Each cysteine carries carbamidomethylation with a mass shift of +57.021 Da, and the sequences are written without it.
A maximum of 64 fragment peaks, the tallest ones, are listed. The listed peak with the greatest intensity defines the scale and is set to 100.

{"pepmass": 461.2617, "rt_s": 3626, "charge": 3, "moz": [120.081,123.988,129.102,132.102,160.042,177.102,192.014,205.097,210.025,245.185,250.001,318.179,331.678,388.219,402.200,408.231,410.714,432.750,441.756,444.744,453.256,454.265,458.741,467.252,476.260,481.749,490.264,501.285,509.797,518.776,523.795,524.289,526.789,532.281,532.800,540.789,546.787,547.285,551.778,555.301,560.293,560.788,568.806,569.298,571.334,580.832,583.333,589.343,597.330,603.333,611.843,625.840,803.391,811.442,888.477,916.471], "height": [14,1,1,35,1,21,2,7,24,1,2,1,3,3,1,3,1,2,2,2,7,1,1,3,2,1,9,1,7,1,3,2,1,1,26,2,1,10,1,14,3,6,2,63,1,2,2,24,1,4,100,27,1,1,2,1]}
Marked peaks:
569.298: b10++
132.102: y1
625.840: b11++
532.800: y9++
589.343: y10++
177.102: a2
120.081: imm(F)
490.264: b8++
205.097: b2
560.788: b10-NH3++
560.293: b10-H2O++
523.795: y9-H2O++
540.789: b9++
524.289: y9-NH3++
580.832: y10-NH3++
432.750: b7++
245.185: y2
318.179: b3
571.334: b5
811.442: y7
481.749: b8-NH3++
Best match: GFLPRHRDTGIL
Probability correct: 99%
Source protein: Myelin basic protein (MBP, P02686)
Position in protein: 161-172
Stretches of unproven order: G1-F2, P4-R5, H6-R7

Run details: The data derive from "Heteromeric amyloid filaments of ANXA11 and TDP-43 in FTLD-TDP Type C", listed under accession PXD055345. Species sampled: Homo sapiens. Experimental condition: material: prefrontal cortex, sarkosyl-insoluble filament extract; clinical group: FTLD-TDP type C; extract: sarkosyl-insoluble, chymotrypsin digest; fraction: 1. The peptides come from proteins digested with chymotrypsin. Fragmentation: HCD; instrument: Q Exactive Plus.